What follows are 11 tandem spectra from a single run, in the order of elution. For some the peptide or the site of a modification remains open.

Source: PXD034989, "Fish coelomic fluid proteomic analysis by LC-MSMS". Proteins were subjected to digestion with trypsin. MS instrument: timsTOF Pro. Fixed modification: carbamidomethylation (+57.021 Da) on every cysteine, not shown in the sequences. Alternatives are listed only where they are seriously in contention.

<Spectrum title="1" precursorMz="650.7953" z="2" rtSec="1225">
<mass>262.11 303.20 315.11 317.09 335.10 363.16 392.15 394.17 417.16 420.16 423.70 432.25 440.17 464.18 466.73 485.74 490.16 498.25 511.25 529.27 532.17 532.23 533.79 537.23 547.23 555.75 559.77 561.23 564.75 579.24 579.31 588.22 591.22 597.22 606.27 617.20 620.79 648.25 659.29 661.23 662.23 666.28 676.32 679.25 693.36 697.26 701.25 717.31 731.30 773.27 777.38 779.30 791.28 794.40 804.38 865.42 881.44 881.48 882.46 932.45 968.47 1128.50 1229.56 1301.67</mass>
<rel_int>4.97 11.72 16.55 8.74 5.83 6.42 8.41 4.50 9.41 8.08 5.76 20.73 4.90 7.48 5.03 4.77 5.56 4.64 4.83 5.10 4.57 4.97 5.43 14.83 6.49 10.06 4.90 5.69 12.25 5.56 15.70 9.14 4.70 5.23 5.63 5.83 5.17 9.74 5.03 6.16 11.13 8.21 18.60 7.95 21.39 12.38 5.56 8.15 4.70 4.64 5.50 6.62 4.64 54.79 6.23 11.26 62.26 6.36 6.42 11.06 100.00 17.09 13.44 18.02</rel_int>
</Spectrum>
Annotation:
m/z 303.20: y3 +VGK
m/z 432.25: y4 +E
m/z 579.31: y5 +F
m/z 693.36: y6 +N
m/z 794.40: y7 +T
m/z 881.44: y8 +S
m/z 968.47: y9 +S
m/z 1128.50: y10 +C
m/z 564.75: y10²⁺
m/z 1229.56: y11 +T
m/z 420.16: b4
m/z 676.32: y6-NH3
m/z 777.38: y7-NH3
m/z 555.75: y10-H2O²⁺
m/z 606.27: y11-H2O²⁺
m/z 315.11: b3-H2O
m/z 317.09: internal CSS-H2O
m/z 335.10: internal CSS
Call: ATCSSTNFEVGK
P(correct): 99%
PTMs: only the fixed ones
Calculated mass: 1299.5765 Da
Matched intensity: 56%
Order not shown by the fragments: V10-K12

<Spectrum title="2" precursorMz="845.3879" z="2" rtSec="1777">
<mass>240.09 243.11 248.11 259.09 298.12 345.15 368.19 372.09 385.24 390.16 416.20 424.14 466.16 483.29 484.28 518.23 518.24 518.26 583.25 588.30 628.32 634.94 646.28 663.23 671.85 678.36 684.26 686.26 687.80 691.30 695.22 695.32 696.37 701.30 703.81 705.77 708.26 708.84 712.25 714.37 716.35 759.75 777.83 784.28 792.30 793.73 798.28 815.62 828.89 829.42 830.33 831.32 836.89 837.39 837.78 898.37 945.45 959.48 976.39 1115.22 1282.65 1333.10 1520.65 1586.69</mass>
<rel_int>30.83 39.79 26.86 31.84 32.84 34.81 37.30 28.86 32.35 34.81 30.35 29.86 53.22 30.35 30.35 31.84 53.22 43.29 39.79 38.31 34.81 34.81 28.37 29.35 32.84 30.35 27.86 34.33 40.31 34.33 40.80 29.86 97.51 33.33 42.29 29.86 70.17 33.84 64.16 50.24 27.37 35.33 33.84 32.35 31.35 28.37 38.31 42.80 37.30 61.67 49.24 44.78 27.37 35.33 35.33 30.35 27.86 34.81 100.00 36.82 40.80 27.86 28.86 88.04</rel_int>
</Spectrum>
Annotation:
m/z 390.16: y3 +NEQ
m/z 518.23: y4 +Q
m/z 646.28: y5 +Q
m/z 976.39: y8 +TDN
m/z 243.11: b3 +GQG
m/z 714.37: b8
m/z 259.09: y2-NH3
m/z 696.37: b8-H2O
Call: GQGAVTSITDNQQNEQ
P(correct): 90%
PTMs: none
Calculated mass: 1688.7602 Da
Matched intensity: 17%
Order not shown by the fragments: G1-G3, A4-I8, T9-N11, N14-Q16

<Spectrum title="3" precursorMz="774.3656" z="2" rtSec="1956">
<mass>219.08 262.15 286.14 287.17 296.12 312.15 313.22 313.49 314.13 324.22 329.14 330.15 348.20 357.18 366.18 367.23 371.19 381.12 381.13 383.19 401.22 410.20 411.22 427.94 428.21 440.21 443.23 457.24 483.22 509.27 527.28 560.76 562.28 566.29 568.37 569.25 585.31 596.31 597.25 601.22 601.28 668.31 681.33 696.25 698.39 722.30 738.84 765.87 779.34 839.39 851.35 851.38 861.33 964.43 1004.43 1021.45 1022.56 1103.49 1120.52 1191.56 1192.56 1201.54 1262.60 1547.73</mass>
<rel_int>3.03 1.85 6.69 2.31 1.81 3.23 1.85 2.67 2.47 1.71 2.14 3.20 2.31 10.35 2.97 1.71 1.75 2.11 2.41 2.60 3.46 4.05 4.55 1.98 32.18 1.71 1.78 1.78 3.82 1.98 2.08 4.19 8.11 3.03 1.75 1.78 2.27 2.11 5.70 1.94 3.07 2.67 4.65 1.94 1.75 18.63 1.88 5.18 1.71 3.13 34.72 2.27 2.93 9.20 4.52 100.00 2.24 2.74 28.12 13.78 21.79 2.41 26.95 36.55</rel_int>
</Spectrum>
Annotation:
m/z 262.15: y2 +SR
m/z 562.28: y4 +HY
m/z 722.30: y5 +C
m/z 851.35: y6 +E
m/z 964.43: y7 +I
m/z 1021.45: y8 +G
m/z 1120.52: y9 +V
m/z 560.76: y9²⁺
m/z 1191.56: y10 +A
m/z 1262.60: y11 +A
m/z 681.33: y12²⁺ +V
m/z 738.84: y13²⁺ +D
m/z 286.14: b3 +ADV
m/z 357.18: b4 +A
m/z 428.21: b5 +A
m/z 527.28: b6 +V
m/z 1004.43: y8-NH3
m/z 1103.49: y9-NH3
m/z 410.20: b5-H2O
m/z 509.27: b6-H2O
m/z 566.29: b7-H2O
m/z 1547.73: p
Call: ADVAAVGIECHYSR
P(correct): 99%
PTMs: only the fixed ones
Calculated mass: 1546.7198 Da
Matched intensity: 74%
Order not shown by the fragments: H11-Y12, S13-R14

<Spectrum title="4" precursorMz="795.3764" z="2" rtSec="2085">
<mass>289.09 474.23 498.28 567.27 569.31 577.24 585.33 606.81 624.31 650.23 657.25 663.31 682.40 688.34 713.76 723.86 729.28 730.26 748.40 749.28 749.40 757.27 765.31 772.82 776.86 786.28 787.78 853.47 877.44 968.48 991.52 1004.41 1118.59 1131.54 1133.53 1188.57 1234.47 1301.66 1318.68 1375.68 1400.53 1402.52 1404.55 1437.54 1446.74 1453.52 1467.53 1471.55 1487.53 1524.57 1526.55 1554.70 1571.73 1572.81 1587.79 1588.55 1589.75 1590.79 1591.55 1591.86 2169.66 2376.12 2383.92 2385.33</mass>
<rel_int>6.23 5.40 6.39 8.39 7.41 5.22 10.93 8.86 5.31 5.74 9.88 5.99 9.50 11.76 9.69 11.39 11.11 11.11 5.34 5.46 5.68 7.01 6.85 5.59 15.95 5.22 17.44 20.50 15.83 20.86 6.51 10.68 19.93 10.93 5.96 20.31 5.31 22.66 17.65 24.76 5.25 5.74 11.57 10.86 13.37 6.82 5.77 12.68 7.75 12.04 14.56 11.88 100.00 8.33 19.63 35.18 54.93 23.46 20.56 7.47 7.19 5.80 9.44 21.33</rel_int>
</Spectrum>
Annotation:
m/z 498.28: y4
m/z 569.31: y5 +A
m/z 682.40: y6 +L
m/z 853.47: y8 +GN
m/z 968.48: y9 +D
m/z 1131.54: y10 +Y
m/z 1188.57: y11 +G
m/z 1301.66: y12 +L
m/z 289.09: b2 +QC
m/z 1004.41: b9-NH3
m/z 1589.75: p
Call: QCLGYDGNLASVHR
P(correct): 99%
PTMs: only the fixed ones
Calculated mass: 1588.7416 Da
Matched intensity: 22%
Order not shown by the fragments: Q1-C2, G7-N8, S11-R14

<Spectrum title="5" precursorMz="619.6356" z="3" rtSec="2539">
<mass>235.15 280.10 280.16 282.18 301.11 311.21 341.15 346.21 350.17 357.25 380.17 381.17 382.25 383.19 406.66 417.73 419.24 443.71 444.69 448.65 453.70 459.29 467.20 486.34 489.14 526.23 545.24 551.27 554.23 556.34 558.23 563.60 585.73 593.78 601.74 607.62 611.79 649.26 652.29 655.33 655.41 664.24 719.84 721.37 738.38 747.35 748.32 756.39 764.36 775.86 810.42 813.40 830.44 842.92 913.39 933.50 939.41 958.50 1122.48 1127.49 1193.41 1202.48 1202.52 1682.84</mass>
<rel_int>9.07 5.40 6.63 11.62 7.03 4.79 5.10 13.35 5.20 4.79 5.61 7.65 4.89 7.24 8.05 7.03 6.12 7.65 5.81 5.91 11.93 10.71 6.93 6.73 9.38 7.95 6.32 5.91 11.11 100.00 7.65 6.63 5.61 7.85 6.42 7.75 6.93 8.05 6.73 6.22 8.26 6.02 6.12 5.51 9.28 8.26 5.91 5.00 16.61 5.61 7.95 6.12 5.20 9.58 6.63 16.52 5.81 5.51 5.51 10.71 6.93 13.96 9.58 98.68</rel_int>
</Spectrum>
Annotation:
m/z 346.21: y3 +AQK
m/z 459.29: y4 +L
m/z 556.34: y5 +P
m/z 655.41: y6 +V
m/z 933.50: y8 +YD
m/z 756.39: y13²⁺
m/z 813.40: y14²⁺ +N
m/z 1682.84: y15 +G
m/z 554.23: b6
m/z 764.36: b8 +PL
m/z 1202.48: b11 +CYD
m/z 601.74: b11²⁺
m/z 747.35: b8-NH3
m/z 453.70: b9-H2O²⁺
m/z 526.23: a6
m/z 380.17: internal GNAH
m/z 649.26: internal PLCYD
m/z 748.32: internal PLCYDV
Call: SSGNAHPLCYDVPLAQK
P(correct): 99%
PTMs: only the fixed ones
Calculated mass: 1855.8887 Da
Matched intensity: 53%
Order not shown by the fragments: A5-H6, P7-L8, Y10-D11, A15-K17

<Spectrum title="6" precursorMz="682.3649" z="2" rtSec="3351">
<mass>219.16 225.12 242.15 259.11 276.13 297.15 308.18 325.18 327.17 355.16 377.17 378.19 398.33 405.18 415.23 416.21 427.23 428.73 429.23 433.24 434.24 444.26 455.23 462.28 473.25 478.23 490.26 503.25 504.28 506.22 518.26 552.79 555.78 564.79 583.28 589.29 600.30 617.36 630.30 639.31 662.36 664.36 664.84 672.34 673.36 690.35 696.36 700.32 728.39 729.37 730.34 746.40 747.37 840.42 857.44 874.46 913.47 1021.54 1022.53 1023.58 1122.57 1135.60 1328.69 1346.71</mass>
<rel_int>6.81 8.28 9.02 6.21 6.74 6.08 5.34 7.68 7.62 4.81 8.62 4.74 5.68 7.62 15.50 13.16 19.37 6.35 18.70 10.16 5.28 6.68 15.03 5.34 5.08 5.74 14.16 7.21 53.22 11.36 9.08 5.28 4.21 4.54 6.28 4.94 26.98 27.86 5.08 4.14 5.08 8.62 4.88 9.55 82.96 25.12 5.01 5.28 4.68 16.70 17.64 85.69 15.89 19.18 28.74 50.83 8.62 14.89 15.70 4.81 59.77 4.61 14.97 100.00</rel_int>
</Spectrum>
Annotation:
m/z 433.24: y4
m/z 504.28: y5 +A
m/z 617.36: y6 +I
m/z 746.40: y7 +E
m/z 874.46: y8 +Q
m/z 1021.54: y9 +F
m/z 1122.57: y10 +T
m/z 242.15: b2 +QL
m/z 490.26: b4 +TF
m/z 747.37: b6 +QE
m/z 415.23: y4-H2O
m/z 416.21: y4-NH3
m/z 728.39: y7-H2O
m/z 857.44: y8-NH3
m/z 428.73: y8-H2O²⁺
m/z 429.23: y8-NH3²⁺
m/z 552.79: y10-H2O²⁺
m/z 325.18: b3-H2O
m/z 600.30: b5-H2O
m/z 729.37: b6-H2O
m/z 730.34: b6-NH3
m/z 913.47: b8-H2O
m/z 673.36: p-H2O²⁺
m/z 276.13: internal FQ
m/z 518.26: internal FQEI
Call: QLTFQEIAQSAK
P(correct): 99%
PTMs: none
Calculated mass: 1362.7143 Da
Matched intensity: 60%
Order not shown by the fragments: Q1-L2, Q9-K12

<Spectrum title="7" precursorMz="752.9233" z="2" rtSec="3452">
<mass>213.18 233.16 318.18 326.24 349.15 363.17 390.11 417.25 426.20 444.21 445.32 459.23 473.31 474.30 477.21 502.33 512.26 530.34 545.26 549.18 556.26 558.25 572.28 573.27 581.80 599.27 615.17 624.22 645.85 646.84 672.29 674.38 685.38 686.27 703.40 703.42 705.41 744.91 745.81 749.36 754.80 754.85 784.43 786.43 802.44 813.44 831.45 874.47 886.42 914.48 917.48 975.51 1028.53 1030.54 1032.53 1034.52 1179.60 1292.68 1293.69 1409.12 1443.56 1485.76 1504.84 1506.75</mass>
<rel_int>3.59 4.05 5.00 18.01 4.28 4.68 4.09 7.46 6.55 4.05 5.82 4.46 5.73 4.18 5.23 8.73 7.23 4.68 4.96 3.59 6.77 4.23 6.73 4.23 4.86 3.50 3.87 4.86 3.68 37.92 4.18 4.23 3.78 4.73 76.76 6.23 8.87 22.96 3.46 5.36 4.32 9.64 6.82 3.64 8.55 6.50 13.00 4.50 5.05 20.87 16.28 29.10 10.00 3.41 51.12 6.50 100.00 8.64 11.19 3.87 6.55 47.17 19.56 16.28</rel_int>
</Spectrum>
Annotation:
m/z 703.40: y7
m/z 831.45: y8 +Q
m/z 975.51: y10 +GS
m/z 1032.53: y11 +G
m/z 1179.60: y12 +F
m/z 1292.68: y13 +I
m/z 646.84: y13²⁺
m/z 326.24: b3 +IVI
m/z 473.31: b4 +F
m/z 530.34: b5 +G
m/z 674.38: b7 +GS
m/z 802.44: b8 +Q
m/z 685.38: y7-H2O
m/z 813.44: y8-H2O
m/z 784.43: b8-H2O
m/z 445.32: a4
m/z 1504.84: p
m/z 318.18: internal IFG
m/z 349.15: internal FGGS
m/z 417.25: internal VIFG
m/z 1293.69: y13 13C
Call: IVIFGGSQPSSATLK
P(correct): 90%
PTMs: none
Calculated mass: 1503.8297 Da
Matched intensity: 57%
Order not shown by the fragments: I1-V2, G6-S7, P9-K15

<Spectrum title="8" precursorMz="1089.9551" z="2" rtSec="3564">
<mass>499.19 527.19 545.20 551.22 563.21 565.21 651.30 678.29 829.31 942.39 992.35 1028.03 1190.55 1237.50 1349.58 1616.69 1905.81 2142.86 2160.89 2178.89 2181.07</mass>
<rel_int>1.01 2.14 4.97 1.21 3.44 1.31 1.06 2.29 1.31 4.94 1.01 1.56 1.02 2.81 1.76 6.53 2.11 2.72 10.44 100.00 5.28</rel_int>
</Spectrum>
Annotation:
m/z 678.29: y6
m/z 942.39: y8 +TY
m/z 1616.69: y14
m/z 1905.81: y17 +MGT
m/z 563.21: b6
m/z 1237.50: b12
m/z 545.20: b6-H2O
m/z 2178.89: p
Call: EGSMGTPDTDVFTYSEEGEK
P(correct): 60%

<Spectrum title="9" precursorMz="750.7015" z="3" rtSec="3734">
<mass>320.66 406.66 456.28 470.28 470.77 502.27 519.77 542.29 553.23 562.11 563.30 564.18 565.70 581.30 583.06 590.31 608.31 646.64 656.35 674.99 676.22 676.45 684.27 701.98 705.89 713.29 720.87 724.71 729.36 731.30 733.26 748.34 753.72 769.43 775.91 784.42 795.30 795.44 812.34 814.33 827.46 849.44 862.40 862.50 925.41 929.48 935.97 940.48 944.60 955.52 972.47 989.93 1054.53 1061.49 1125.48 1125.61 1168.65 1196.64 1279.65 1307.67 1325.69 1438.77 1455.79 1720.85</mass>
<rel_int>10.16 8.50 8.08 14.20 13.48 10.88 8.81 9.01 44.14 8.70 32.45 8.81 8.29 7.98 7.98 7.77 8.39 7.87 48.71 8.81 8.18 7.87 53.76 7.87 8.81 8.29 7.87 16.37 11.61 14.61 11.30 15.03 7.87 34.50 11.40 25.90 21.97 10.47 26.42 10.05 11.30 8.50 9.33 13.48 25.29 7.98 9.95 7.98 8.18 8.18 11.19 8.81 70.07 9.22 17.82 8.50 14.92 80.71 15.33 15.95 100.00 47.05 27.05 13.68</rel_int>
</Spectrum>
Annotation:
m/z 553.23: y5
m/z 684.27: y6 +M
m/z 812.34: y7 +Q
m/z 406.66: y7²⁺
m/z 925.41: y8 +L
m/z 1125.48: y10 +AE
m/z 1061.49: y19²⁺
m/z 656.35: b5
m/z 769.43: b6 +I
m/z 470.28: b8²⁺ +GI
m/z 1125.61: b10 +DA
m/z 563.30: b10²⁺
m/z 1196.64: b11 +A
m/z 1325.69: b12 +E
m/z 1438.77: b13 +L
m/z 849.44: b15²⁺ +QM
m/z 795.30: y7-NH3
m/z 502.27: b4-NH3
m/z 590.31: b11-NH3²⁺
m/z 1307.67: b12-H2O
m/z 1168.65: a11
Call: KNYLHIGIDAAELQMGDSM(ox)K
P(correct): 99%
PTMs: oxidation on M19
Calculated mass: 2249.0820 Da
Matched intensity: 55%
Order not shown by the fragments: N2-H5, G7-I8, D9-A10, G16-K20

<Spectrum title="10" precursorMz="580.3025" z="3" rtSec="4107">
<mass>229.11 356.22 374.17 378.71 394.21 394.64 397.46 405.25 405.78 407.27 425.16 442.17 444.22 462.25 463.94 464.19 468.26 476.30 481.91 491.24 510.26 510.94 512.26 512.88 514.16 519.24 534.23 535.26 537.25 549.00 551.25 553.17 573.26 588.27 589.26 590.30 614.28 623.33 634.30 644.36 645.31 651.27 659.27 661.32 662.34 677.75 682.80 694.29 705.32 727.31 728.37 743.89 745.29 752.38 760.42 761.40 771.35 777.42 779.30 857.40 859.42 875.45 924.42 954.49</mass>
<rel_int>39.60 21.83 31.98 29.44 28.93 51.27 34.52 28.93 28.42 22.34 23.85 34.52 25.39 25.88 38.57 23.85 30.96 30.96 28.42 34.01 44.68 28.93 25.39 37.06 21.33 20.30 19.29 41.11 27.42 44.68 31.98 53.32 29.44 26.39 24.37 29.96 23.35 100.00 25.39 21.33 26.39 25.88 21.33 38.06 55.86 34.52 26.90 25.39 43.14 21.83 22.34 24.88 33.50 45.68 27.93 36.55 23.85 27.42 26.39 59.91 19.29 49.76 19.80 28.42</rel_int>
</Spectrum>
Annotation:
m/z 510.26: y4
m/z 623.33: y5 +I
m/z 752.38: y6 +E
m/z 590.30: b5
m/z 661.32: b6 +A
m/z 444.22: b4-NH3
m/z 573.26: b5-NH3
m/z 857.40: b8-NH3
Call: KGQFEAVNLEIFESK
P(correct): 90%
PTMs: none
Calculated mass: 1737.8938 Da
Matched intensity: 18%
Order not shown by the fragments: K1-E5, V7-L9, F12-K15

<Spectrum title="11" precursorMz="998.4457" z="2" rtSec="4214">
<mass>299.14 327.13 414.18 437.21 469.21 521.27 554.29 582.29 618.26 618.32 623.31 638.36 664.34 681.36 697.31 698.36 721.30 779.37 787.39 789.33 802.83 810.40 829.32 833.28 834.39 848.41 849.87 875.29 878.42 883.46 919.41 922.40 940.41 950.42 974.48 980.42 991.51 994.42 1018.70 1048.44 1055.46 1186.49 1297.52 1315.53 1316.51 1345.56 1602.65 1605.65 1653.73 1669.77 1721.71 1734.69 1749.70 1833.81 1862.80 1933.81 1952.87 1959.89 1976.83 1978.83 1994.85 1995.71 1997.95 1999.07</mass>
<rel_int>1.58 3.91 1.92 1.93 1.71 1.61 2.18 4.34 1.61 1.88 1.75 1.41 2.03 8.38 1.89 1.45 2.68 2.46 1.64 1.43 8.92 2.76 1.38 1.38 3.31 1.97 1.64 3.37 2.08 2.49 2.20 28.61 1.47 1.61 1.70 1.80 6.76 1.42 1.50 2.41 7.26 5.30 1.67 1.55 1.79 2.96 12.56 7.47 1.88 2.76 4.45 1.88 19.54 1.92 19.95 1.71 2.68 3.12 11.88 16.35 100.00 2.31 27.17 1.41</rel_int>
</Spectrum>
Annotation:
m/z 623.31: y5
m/z 1186.49: y9
m/z 1315.53: y10 +E
m/z 1669.77: y14
m/z 327.13: b2 +YY
m/z 582.29: b5 +IAA
m/z 681.36: b6 +V
m/z 810.40: b7 +E
m/z 1297.52: y10-H2O
m/z 1605.65: b13-H2O
m/z 299.14: a2
Call: YYIAAVEM(ox)DWDYSPTR
P(correct): 85%
Could also be: YYIAAVEMDW(ox)DYSPTR (5%)
These differ only in where the modification sits.
PTMs: oxidation on M8
Calculated mass: 1994.8720 Da
Matched intensity: 11%
Order not shown by the fragments: I3-A5, M8-D11, Y12-R16